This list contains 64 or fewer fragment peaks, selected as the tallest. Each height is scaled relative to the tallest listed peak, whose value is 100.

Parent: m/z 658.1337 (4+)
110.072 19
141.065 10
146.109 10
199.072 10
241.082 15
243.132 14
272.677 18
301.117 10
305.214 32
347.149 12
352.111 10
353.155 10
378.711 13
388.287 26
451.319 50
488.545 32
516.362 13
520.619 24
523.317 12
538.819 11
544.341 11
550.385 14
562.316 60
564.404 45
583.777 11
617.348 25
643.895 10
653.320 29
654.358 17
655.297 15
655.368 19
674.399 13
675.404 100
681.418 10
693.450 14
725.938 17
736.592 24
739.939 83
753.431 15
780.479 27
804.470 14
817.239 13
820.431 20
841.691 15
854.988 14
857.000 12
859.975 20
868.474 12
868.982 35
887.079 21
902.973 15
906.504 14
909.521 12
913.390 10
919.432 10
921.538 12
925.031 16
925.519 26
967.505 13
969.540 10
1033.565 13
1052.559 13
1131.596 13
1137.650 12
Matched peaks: int LE 243.13, whole tag 305.21, y1 451.32, b2 562.32, y2 564.40, b3 675.40, y3 693.45, b7++ 739.94, y4 780.48, b8++ 804.47, y9++ 857.00, b9-H2O++ 859.98, b9++ 868.98, y10++ 921.54, b10++ 925.52, y11-NH3++ 969.54, b12++ 1033.57
Rank 1: [TMTpro]-EQLLEK[TMTpro]EEEISELK[TMTpro]
Match confidence: 0.99
PTMs: a TMTpro tag on the N-terminus, a TMTpro tag on K6 and a TMTpro tag on K14 | Formula: C98[13C]21H200N20[15N]6O38 | Bonds covered: 11 of 13 | Organism: Homo sapiens | Precursor neutral mass: 2628.506 Da

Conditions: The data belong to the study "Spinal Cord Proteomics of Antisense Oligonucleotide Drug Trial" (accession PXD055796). Taxonomy: Homo sapiens. Conditions of this sample: run type: fraction series; material: spinal cord tissue; extract: high-pH reversed-phase peptide fraction; fraction: 62. Proteolytic enzyme: trypsin. Measured on Orbitrap Astral (HCD).